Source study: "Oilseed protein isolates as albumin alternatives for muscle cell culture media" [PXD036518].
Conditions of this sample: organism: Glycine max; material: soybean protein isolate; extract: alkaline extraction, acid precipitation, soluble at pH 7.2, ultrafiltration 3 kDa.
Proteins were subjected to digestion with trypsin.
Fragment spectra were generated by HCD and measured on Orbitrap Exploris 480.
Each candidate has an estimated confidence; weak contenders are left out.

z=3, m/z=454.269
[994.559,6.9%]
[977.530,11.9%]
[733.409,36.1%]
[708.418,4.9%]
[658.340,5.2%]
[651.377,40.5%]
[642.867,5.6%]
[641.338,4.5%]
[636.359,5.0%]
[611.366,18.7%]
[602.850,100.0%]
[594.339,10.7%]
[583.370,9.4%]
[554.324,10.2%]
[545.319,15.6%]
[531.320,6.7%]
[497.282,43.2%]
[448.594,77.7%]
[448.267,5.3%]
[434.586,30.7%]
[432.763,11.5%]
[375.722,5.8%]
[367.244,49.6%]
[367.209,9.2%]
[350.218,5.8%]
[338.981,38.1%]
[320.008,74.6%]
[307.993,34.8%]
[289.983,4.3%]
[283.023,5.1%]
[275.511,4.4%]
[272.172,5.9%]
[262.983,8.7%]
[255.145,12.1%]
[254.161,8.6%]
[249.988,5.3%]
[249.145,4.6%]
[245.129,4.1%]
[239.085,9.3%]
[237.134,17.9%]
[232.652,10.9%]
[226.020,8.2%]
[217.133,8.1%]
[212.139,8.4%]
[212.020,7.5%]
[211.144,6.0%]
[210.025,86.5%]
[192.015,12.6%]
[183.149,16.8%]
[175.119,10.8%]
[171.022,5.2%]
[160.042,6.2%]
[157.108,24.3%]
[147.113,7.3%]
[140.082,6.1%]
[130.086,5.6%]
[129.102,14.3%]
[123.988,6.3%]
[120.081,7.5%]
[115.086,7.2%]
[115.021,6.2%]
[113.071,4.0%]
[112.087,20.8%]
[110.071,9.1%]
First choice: RPIPFPRPQPR
Chance of being right: 0.99
Mods: none | Molecular formula: C63H101N21O13 | Monoisotopic mass: 1359.7888 Da | Backbone bonds with an ion: 9 of 10 | Precursor neutral mass: 1359.785 Da | Peptide ends: one end was not made by the enzyme
Marked peaks:
[994.559,6.9%] "y8"
[977.530,11.9%] "y8-NH3"
[733.409,36.1%] "y6-NH3"
[708.418,4.9%] "b6"
[658.340,5.2%] "unassigned"
[651.377,40.5%] "unassigned"
[642.867,5.6%] "unassigned"
[641.338,4.5%] "unassigned"
[636.359,5.0%] "y5-NH3"
[611.366,18.7%] "b5"
[602.850,100.0%] "y10 2+"
[594.339,10.7%] "b5-NH3"
[583.370,9.4%] "a5"
[554.324,10.2%] "y9 2+"
[545.319,15.6%] "b9 2+"
[531.320,6.7%] "unassigned"
[497.282,43.2%] "y4"
[448.594,77.7%] "precursor-NH3 3+"
[448.267,5.3%] "precursor-H2O 3+"
[434.586,30.7%] "unassigned"
[432.763,11.5%] "b7 2+"
[375.722,5.8%] "y6 2+"
[367.244,49.6%] "b3"
[367.209,9.2%] "y6-NH3 2+"
[350.218,5.8%] "b3-NH3"
[338.981,38.1%] "unassigned"
[320.008,74.6%] "unassigned"
[307.993,34.8%] "unassigned"
[289.983,4.3%] "unassigned"
[283.023,5.1%] "unassigned"
[275.511,4.4%] "unassigned"
[272.172,5.9%] "y2"
[262.983,8.7%] "unassigned"
[255.145,12.1%] "y2-NH3"
[254.161,8.6%] "b2"
[249.988,5.3%] "unassigned"
[249.145,4.6%] "y4 2+"
[245.129,4.1%] "int. PF"
[239.085,9.3%] "unassigned"
[237.134,17.9%] "b2-NH3"
[232.652,10.9%] "b4 2+"
[226.020,8.2%] "unassigned"
[217.133,8.1%] "int. PF-CO"
[212.139,8.4%] "unassigned"
[212.020,7.5%] "unassigned"
[211.144,6.0%] "int. PI"
[210.025,86.5%] "unassigned"
[192.015,12.6%] "unassigned"
[183.149,16.8%] "int. PI-CO"
[175.119,10.8%] "y1"
[171.022,5.2%] "unassigned"
[160.042,6.2%] "unassigned"
[157.108,24.3%] "y1-H2O"
[147.113,7.3%] "unassigned"
[140.082,6.1%] "unassigned"
[130.086,5.6%] "unassigned"
[129.102,14.3%] "unassigned"
[123.988,6.3%] "unassigned"
[120.081,7.5%] "imm. F"
[115.086,7.2%] "unassigned"
[115.021,6.2%] "unassigned"
[113.071,4.0%] "unassigned"
[112.087,20.8%] "imm. R-NH3"
[110.071,9.1%] "unassigned"